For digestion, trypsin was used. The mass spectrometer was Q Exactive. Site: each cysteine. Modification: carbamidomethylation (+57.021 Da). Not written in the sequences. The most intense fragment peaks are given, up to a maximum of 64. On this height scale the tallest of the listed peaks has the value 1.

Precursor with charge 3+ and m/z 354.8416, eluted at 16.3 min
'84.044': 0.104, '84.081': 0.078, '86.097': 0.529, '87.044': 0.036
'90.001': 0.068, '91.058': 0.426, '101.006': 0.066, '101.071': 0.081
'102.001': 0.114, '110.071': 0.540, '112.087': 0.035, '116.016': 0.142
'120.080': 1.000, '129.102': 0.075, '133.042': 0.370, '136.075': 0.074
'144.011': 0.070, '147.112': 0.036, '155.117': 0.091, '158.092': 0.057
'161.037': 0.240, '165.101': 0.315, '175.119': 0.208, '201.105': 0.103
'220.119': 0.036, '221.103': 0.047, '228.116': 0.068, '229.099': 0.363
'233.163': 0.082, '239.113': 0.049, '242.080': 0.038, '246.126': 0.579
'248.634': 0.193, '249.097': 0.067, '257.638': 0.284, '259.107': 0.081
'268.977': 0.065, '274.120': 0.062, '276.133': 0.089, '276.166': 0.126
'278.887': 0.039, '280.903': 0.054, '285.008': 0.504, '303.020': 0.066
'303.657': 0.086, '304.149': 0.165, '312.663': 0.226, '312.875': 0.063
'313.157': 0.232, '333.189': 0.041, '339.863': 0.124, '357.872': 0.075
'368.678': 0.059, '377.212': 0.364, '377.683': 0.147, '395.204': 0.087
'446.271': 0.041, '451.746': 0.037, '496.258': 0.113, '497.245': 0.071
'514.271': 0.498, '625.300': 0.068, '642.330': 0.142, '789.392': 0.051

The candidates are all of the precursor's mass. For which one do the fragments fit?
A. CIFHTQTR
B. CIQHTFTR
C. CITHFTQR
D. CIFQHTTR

Answer: D (CIFQHTTR).

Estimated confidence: 99%
Assigned peaks: 84.044 is imm(Q-NH3) | 86.097 is imm(L/I) | 101.071 is imm(Q) | 110.071 is imm(H) | 112.087 is imm(R-NH3) | 120.080 is imm(F) | 133.042 is a1 | 158.092 is y1-NH3 | 175.119 is y1 | 221.103 is internal-HT-H2O | 239.113 is internal-HT | 246.126 is a2 | 248.634 is y4-H2O²⁺ | 257.638 is y4²⁺ | 274.120 is b2 | 276.133 is internal-FQ | 276.166 is y2 | 312.663 is y5-H2O²⁺ | 313.157 is y5-NH3²⁺ | 377.212 is y3 | 395.204 is y6²⁺ | 451.746 is y7²⁺ | 496.258 is y4-H2O | 497.245 is y4-NH3 | 514.271 is y4 | 625.300 is y5-NH3 | 642.330 is y5 | 789.392 is y6